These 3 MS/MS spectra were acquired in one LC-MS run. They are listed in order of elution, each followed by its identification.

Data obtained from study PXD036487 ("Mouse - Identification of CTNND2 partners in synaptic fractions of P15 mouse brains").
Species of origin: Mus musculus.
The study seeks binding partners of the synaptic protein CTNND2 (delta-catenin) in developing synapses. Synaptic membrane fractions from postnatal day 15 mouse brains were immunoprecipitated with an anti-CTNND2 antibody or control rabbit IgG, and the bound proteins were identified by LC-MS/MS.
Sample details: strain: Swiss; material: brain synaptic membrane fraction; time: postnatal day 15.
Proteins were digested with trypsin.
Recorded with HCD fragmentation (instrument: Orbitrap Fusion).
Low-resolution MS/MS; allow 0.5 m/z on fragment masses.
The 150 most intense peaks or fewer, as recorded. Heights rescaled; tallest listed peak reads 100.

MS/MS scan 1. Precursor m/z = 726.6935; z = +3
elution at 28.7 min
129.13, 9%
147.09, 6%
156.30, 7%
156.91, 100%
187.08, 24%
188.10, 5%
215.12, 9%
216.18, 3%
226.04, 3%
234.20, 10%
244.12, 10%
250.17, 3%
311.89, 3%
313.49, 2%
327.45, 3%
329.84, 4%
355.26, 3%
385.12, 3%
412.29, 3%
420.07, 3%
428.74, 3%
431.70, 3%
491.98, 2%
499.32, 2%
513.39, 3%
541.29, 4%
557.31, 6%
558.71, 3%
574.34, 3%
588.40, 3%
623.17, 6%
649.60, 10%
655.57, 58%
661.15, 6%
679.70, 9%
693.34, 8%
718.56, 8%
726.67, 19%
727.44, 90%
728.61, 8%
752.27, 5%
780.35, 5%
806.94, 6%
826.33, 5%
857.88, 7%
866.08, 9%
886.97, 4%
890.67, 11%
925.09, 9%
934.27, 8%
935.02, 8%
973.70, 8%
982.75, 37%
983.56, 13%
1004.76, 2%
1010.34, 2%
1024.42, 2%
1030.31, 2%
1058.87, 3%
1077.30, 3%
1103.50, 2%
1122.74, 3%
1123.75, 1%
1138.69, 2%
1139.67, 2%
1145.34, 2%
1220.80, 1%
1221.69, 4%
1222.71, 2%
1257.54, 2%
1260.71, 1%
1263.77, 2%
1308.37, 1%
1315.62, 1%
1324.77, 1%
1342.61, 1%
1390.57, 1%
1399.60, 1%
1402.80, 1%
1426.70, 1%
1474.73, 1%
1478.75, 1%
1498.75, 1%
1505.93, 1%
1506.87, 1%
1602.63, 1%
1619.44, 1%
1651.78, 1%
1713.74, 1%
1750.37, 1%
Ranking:
  TLPSKEDSVTEEKEIEESK, probability 99%
Modifications: none
Calculated mass: 2177.0587 Da
Precursor mass error: -0.0 ppm
Cleavages seen: 9 of 18
Matched peaks:
  129.13 y1-H2O
  147.09 y1
  156.91 b3^2+
  187.08 a2
  215.12 b2
  234.20 y2
  431.70 y7^2+
  499.32 a5
  623.17 y16^3+
  655.57 y17^3+
  661.15 y11^2+
  826.33 y14^2+
  890.67 y15^2+
  925.09 y16-H2O^2+
  934.27 y16^2+
  982.75 y17^2+
  1103.50 y9-NH3
  1221.69 y10
  1222.71 y10 isotope
  1651.78 y14

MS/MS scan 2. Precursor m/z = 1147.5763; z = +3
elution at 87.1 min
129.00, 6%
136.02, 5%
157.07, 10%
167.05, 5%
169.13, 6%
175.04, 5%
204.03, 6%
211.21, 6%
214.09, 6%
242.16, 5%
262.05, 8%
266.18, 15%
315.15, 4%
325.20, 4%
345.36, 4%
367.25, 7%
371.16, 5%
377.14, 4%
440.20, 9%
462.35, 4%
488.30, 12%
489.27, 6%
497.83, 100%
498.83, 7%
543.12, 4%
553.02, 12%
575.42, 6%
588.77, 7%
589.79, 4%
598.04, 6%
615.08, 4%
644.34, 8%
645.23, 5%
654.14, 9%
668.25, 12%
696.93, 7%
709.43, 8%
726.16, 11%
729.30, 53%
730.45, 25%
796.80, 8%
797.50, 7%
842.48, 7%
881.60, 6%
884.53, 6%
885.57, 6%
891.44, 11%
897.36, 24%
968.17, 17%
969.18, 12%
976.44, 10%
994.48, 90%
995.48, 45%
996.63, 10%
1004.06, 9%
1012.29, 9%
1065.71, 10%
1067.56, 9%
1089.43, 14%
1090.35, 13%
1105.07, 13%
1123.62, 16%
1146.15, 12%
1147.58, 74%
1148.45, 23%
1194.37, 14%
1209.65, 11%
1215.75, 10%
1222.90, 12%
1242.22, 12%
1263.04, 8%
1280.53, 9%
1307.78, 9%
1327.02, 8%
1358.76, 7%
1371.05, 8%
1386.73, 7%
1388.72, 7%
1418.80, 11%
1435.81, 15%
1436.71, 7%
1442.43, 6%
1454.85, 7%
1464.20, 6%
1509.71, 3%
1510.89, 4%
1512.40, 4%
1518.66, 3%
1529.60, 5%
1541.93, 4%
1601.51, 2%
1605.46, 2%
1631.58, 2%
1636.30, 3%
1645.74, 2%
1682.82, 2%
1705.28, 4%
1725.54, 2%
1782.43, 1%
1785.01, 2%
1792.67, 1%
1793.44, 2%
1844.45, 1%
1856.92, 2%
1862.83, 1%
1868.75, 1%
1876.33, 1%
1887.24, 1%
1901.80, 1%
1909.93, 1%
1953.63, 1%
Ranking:
  QLGLAKDPLEEIQPLNDLDESQPPAPGSPESR, probability 90%
Modifications: none
Calculated mass: 3439.7107 Da
Precursor mass error: -1.1 ppm
Cleavages seen: 16 of 31
Matched peaks:
  157.07 y1-H2O
  175.04 y1
  214.09 a2
  242.16 b2
  262.05 y2
  488.30 y4
  497.83 y10^2+
  575.42 y5
  598.04 b11^2+
  654.14 b12^2+
  726.16 b7
  729.30 y7
  730.45 y7 isotope
  897.36 y9
  976.44 y10-H2O
  994.48 y10
  995.48 y10 isotope
  1065.71 b10
  1067.56 y20^2+
  1105.07 y31^3+
  1194.37 b11
  1209.65 y12
  1307.78 b12
  1418.80 b13-NH3
  1435.81 b13
  1436.71 b13 isotope
  1645.74 b15

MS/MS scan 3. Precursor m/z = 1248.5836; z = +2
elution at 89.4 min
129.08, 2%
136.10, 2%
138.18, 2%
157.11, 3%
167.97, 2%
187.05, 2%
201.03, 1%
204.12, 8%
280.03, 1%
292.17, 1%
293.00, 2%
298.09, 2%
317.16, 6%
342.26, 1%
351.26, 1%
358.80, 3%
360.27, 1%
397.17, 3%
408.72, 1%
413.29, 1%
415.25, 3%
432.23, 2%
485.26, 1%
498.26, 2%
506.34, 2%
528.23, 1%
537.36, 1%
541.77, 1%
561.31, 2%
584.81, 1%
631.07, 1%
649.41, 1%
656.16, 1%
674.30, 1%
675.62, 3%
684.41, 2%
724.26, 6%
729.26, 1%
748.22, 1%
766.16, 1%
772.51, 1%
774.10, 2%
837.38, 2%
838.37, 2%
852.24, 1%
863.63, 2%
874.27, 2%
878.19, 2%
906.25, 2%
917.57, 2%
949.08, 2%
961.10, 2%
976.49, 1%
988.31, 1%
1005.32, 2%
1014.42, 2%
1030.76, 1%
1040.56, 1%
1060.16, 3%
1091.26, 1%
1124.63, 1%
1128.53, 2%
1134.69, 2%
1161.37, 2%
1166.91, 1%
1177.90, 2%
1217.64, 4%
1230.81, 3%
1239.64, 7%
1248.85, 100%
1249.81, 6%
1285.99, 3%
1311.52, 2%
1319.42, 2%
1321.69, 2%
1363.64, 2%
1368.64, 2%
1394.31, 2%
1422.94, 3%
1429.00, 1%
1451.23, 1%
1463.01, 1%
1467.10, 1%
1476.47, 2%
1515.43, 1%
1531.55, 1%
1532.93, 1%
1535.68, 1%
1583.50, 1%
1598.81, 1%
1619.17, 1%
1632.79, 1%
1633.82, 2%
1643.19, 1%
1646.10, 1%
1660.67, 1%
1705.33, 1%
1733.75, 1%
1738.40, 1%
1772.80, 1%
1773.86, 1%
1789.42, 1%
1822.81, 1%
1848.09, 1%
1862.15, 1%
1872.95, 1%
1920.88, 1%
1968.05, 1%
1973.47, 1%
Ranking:
  [Acetyl]-ATTVTCTRFTDEYQLYEDIGK, probability 99%
Modifications: acetylation on the N-terminus
Calculated mass: 2495.1526 Da
Precursor mass error: +0.0 ppm
Cleavages seen: 11 of 20
Matched peaks:
  129.08 y1-H2O
  136.10 imm. Y
  204.12 y2
  298.09 b3-H2O
  317.16 y3
  397.17 b4-H2O
  415.25 b4
  432.23 y4
  498.26 b5-H2O
  561.31 y5
  724.26 y6
  837.38 y7
  1091.26 y18^2+
  1124.63 b10
  1128.53 y9
  1368.64 b12
  1531.55 b13
  1772.80 b15
  1773.86 b15 isotope